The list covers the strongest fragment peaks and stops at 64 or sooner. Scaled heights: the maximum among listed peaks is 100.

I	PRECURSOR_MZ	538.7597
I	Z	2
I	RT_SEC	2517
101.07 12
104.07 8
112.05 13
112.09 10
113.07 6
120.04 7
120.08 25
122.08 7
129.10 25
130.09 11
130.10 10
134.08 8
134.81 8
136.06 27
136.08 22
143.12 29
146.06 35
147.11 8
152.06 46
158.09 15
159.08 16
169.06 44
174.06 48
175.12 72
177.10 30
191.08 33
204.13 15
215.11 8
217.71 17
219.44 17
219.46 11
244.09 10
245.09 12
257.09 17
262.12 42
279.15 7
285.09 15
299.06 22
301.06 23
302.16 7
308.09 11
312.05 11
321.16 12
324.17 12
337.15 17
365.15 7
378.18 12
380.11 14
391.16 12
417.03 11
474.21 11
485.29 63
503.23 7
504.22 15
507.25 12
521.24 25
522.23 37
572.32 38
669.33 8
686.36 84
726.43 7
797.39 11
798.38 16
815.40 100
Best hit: AW[+3.9949]ENSPNVR
Probability correct: 90%
Chemical formula: C45H69N15O16
Monoisotopic mass: 1075.5047 Da
Error: +0.2 ppm
Explained intensity: 35%
Cleavages seen: 6 of 8
From protein: Protein PRRC2C (PRRC2C, Q9Y520)
Position in protein: 2256-2264
Protein's organism: Homo sapiens
Measured neutral mass: 1075.505 Da
Order not shown by the fragments: P6-V8
Ion assignments: R-NH3 immonium 112.09, y1-NH3 158.09, y1 175.12, b2 262.12, b3 391.16, y4 485.29, y8 2+ 503.23, y5 572.32, y6-NH3 669.33, y6 686.36, y7-H2O 797.39, y7-NH3 798.38, y7 815.40

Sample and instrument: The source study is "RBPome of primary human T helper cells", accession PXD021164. The sample material stems from Homo sapiens. Conditions of this sample: material: CD4+ T helper cells (TH0 culture); treatment: UV crosslinking; extract: oligo-dT RNA interactome capture eluate, RNase treated. Protein digestion was performed with trypsin. Spectra were recorded on Q Exactive HF using HCD fragmentation.